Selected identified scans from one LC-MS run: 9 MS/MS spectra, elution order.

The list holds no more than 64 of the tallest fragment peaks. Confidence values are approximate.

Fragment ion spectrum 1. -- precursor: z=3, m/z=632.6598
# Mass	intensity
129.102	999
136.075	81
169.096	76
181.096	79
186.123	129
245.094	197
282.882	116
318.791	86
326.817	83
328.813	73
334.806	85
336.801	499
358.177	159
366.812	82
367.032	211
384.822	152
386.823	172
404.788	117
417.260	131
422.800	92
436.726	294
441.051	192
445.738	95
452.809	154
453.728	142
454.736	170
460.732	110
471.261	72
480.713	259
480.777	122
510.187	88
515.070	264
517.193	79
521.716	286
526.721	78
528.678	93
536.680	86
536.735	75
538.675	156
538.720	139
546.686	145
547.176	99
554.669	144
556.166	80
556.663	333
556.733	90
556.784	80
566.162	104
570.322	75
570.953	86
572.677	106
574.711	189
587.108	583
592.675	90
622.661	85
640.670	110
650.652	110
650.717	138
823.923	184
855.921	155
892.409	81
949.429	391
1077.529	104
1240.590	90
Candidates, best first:
1. GKPM[Oxidation]IIYKGGTSREGGQT	good, 90%
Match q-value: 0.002; Protein: Gelsolin (GSN, P06396); Location: 541-558; Organism: Homo sapiens; Neutral mass: 1894.958 Da
Peak annotations: 892.409 -> y9; 949.429 -> y10; 1077.529 -> y11; 1240.590 -> y12; 855.921 -> y16++; 570.953 -> y16+++; 186.123 -> b2; 823.923 -> y16-CH4SO++; 169.096 -> b2-NH3; 136.075 -> Y immonium

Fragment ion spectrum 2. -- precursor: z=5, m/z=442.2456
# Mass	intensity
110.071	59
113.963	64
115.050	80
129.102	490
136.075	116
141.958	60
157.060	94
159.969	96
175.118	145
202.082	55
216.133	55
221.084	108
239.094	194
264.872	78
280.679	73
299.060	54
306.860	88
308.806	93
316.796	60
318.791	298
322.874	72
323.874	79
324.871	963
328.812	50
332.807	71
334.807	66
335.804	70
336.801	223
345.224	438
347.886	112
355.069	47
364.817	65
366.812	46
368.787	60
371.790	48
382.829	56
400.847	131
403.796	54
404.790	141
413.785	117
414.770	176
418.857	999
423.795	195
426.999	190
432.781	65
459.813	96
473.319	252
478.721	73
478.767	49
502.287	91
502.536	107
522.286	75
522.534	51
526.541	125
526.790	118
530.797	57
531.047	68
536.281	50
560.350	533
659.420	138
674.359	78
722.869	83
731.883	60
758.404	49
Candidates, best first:
1. SNSNRYERLKATQVSKGIR	good, 90%
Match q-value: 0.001; Protein: Gelsolin (GSN, P06396); Location: 230-248; Organism: Homo sapiens; Neutral mass: 2206.192 Da
Peak annotations: 175.118 -> y1; 345.224 -> y3; 473.319 -> y4; 560.350 -> y5; 280.679 -> y5++; 659.420 -> y6; 202.082 -> b2; 136.075 -> Y immonium

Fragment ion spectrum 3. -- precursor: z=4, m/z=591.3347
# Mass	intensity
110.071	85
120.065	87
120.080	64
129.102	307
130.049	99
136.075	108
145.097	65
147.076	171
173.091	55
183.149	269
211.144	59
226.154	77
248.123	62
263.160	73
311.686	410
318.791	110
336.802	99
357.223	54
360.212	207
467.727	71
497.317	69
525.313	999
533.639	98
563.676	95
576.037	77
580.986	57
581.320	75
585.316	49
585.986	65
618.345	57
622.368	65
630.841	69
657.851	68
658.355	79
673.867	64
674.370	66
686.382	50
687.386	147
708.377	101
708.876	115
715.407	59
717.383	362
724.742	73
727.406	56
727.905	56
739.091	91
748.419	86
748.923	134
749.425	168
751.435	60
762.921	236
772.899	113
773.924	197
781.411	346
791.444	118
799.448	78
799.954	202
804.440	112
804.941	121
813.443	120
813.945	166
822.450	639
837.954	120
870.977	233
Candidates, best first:
1. SLRPAPPPISGGGYRARPAKAAAT	good, 90%
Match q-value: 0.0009; Protein: Fibrinogen beta chain (FGB, P02675); Location: 58-81; Organism: Homo sapiens; Neutral mass: 2361.310 Da
Peak annotations: 120.065 -> y1; 673.867 -> y14++; 717.383 -> y15++; 773.924 -> y16++; 822.450 -> y17++; 870.977 -> y18++; 580.986 -> y18+++; 357.223 -> b3; 525.313 -> b5; 263.160 -> b5++; 622.368 -> b6; 311.686 -> b6++; 360.212 -> b7++; 724.742 -> b22+++; 748.419 -> b23+++; 173.091 -> y2-H2O; 708.377 -> y15-H2O++; 813.443 -> y17-H2O++; 799.448 -> b8-NH3; 497.317 -> a5; 183.149 -> internal PI-CO; 211.144 -> internal PI; 136.075 -> Y immonium; 581.320 -> y18+++ isotope; 674.370 -> y14++ isotope; 708.876 -> y15-H2O++ isotope; 813.945 -> y17-H2O++ isotope

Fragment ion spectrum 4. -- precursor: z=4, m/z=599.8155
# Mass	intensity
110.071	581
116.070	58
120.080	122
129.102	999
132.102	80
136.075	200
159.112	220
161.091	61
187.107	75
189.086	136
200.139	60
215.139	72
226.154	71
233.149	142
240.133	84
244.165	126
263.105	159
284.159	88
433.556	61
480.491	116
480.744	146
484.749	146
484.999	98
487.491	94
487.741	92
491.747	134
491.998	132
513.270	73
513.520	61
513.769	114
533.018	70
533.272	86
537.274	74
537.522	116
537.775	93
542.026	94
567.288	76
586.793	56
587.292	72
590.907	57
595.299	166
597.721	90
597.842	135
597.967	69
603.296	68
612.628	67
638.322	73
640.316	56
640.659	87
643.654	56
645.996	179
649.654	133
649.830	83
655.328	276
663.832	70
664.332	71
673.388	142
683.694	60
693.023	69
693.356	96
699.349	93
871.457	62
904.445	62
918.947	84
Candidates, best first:
1. KENGGARLAEYHAKATEHLSTL	good, 90%
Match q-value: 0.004; Protein: Apolipoprotein A-I (APOA1, P02647); Location: 206-227; Organism: Homo sapiens; Neutral mass: 2395.233 Da
Peak annotations: 132.102 -> y1; 233.149 -> y2; 871.457 -> y8; 513.769 -> b10++; 595.299 -> b11++; 663.832 -> b12++; 699.349 -> b13++; 655.328 -> b18+++; 693.023 -> b19+++; 215.139 -> y2-H2O; 240.133 -> b2-H2O; 586.793 -> b11-NH3++; 110.071 -> H immonium; 136.075 -> Y immonium; 587.292 -> b11-NH3++ isotope; 664.332 -> b12++ isotope; 693.356 -> b19+++ isotope

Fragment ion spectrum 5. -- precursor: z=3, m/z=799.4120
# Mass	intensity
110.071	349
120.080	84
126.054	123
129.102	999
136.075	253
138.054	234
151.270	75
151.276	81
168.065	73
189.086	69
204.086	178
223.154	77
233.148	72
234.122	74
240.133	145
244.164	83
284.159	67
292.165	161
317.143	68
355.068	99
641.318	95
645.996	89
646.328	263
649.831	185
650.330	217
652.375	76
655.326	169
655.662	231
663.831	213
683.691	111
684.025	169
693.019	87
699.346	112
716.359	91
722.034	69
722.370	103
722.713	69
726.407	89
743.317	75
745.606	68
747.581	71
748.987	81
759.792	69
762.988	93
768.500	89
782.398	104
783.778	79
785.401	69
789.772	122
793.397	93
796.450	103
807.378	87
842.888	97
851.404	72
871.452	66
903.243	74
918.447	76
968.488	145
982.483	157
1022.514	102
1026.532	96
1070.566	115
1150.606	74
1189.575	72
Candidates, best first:
1. KENGGARLAEYHAKATEHLSTL	good, 90%
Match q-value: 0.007; Protein: Apolipoprotein A-I (APOA1, P02647); Location: 206-227; Organism: Homo sapiens; Neutral mass: 2395.214 Da
Peak annotations: 233.148 -> y2; 871.452 -> y8; 1070.566 -> y10; 1026.532 -> b10; 1189.575 -> b11; 663.831 -> b12++; 699.346 -> b13++; 982.483 -> b18++; 782.398 -> y7-H2O; 240.133 -> b2-H2O; 655.326 -> b12-NH3++; 793.397 -> parent-H2O+++; 110.071 -> H immonium; 136.075 -> Y immonium

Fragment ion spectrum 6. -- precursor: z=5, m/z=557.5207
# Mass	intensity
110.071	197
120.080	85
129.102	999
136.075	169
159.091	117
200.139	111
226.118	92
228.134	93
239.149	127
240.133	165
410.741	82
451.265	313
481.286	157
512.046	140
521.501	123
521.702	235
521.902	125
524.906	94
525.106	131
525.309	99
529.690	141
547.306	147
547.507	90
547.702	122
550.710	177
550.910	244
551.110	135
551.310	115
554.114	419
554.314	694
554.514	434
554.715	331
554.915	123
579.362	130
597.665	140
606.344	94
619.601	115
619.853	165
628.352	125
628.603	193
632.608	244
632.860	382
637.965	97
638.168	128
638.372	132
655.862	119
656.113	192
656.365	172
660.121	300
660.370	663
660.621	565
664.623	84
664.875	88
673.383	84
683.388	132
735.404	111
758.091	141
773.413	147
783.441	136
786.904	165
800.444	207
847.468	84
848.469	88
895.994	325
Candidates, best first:
1. KQKQNRPIPQWIRMKTGNKIRY	good, 90%
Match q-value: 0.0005; Neutral mass: 2782.567 Da
Peak annotations: 451.265 -> y3; 579.362 -> y4; 783.441 -> y12++; 847.468 -> y13++; 895.994 -> y14++; 597.665 -> y14+++; 800.444 -> y19+++; 481.286 -> y8-H2O++; 239.149 -> b2-H2O; 240.133 -> b2-NH3; 120.080 -> b2-H2O++; 554.114 -> parent-NH3^5; 136.075 -> Y immonium; 159.091 -> W immonium; 554.314 -> parent-NH3^5 isotope; 554.514 -> parent-NH3^5 2nd isotope; 554.715 -> parent-NH3^5 3rd isotope

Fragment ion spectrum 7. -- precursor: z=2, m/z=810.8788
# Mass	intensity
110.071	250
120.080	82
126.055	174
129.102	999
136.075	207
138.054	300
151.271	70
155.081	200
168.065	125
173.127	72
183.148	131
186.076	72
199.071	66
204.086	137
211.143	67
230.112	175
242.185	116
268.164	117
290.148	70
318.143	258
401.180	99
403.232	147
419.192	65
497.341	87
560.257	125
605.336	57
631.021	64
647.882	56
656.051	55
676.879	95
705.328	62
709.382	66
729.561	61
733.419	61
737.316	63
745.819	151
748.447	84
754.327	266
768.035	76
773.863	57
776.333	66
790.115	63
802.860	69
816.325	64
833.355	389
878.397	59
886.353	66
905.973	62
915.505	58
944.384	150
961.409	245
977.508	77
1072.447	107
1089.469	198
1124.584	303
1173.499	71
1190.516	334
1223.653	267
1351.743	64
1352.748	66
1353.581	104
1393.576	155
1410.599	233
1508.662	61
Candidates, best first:
1. LPGYTQQGSECRAPN	firm, 99%
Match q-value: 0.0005; Protein: Stabilin-1 (STAB1, Q9NY15); Location: 220-234; Organism: Homo sapiens; Neutral mass: 1619.743 Da
Peak annotations: 230.112 -> y2; 560.257 -> y5; 776.333 -> y7; 833.355 -> y8; 961.409 -> y9; 1089.469 -> y10; 1190.516 -> y11; 1353.581 -> y12; 1410.599 -> y13; 754.327 -> y14++; 211.143 -> b2; 268.164 -> b3; 816.325 -> y8-NH3; 944.384 -> y9-NH3; 1072.447 -> y10-NH3; 1173.499 -> y11-NH3; 1393.576 -> y13-NH3; 745.819 -> y14-NH3++; 183.148 -> a2; 318.143 -> internal PGY; 419.192 -> internal PGYT; 136.075 -> Y immonium
Likely interfering peptide: GVIKVFNDMKVRKS [z=2] - 497.341 -> b5; 748.447 -> y6; 977.508 -> y8; 1124.584 -> y9; 1223.653 -> y10; 1351.743 -> y11

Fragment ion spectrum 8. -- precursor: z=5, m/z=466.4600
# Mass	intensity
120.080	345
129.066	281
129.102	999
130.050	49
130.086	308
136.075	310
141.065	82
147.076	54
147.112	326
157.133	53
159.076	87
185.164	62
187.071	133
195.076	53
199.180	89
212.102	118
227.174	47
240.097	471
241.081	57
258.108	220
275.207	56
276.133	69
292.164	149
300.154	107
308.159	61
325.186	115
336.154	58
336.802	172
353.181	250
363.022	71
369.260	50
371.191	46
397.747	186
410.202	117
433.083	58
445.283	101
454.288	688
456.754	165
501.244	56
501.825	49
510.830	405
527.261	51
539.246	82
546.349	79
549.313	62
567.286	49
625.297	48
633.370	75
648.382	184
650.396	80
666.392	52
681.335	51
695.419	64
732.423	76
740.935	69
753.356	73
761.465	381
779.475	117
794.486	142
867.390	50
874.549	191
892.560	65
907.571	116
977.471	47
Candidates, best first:
1. EQLGEYKFQNALLVRYTKK	firm, 99%
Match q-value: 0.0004; Protein: Albumin (ALB, P02768); Location: 420-438; Organism: Homo sapiens; Neutral mass: 2327.264 Da
Peak annotations: 147.112 -> y1; 275.207 -> y2; 695.419 -> y5; 794.486 -> y6; 397.747 -> y6++; 907.571 -> y7; 454.288 -> y7++; 510.830 -> y8++; 546.349 -> y9++; 740.935 -> y12++; 258.108 -> b2; 371.191 -> b3; 129.102 -> y1-H2O; 130.086 -> y1-NH3; 445.283 -> y7-H2O++; 501.825 -> y8-H2O++; 732.423 -> y12-NH3++; 240.097 -> b2-H2O; 241.081 -> b2-NH3; 353.181 -> b3-H2O; 410.202 -> b4-H2O; 539.246 -> b5-H2O; 977.471 -> b8-H2O; 159.076 -> internal GE-CO; 187.071 -> internal GE; 199.180 -> internal LL-CO; 227.174 -> internal LL; 276.133 -> internal FQ; 292.164 -> internal YK; 300.154 -> internal LGE; 369.260 -> internal LVR; 549.313 -> internal RYTK; 120.080 -> F immonium; 136.075 -> Y immonium

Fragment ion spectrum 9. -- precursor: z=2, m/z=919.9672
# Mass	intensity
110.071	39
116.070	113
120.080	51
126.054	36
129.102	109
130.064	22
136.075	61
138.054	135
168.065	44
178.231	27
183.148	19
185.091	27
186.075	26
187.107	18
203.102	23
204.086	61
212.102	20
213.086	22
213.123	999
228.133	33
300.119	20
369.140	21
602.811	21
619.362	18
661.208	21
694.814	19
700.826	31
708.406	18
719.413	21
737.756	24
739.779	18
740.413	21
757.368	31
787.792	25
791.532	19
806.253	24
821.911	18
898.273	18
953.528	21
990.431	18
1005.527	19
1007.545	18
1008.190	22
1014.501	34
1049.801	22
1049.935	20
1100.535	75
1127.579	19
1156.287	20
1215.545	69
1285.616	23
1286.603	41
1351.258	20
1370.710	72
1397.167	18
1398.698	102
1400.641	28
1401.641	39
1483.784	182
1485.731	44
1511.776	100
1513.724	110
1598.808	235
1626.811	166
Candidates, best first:
1. DPSSPAFRIEDANLIPP	firm, 99%
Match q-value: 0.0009; Protein: Thrombospondin-1 (THBS1, P07996); Location: 53-69; Organism: Homo sapiens; Neutral mass: 1837.920 Da
Peak annotations: 116.070 -> y1; 213.123 -> y2; 213.086 -> b2; 300.119 -> b3; 1100.535 -> b10; 1286.603 -> b12; 1400.641 -> b13; 700.826 -> b13++; 1513.724 -> b14; 757.368 -> b14++; 1626.811 -> b15; 369.140 -> b4-H2O; 185.091 -> a2; 1485.731 -> a14; 1598.808 -> a15; 228.133 -> internal NL; 120.080 -> F immonium; 1401.641 -> b13 isotope

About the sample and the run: The origin of the sample is Homo sapiens. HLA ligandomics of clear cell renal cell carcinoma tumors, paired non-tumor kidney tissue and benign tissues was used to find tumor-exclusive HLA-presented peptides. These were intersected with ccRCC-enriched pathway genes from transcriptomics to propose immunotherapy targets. Conditions of this sample: material: tumor tissue; clinical group: clear cell renal cell carcinoma; extract: HLA class II peptides (Tü39 and L243 immunoprecipitation). Proteolytic digestion was not part of the sample preparation. Which instrument and fragmentation? LTQ Orbitrap and HCD.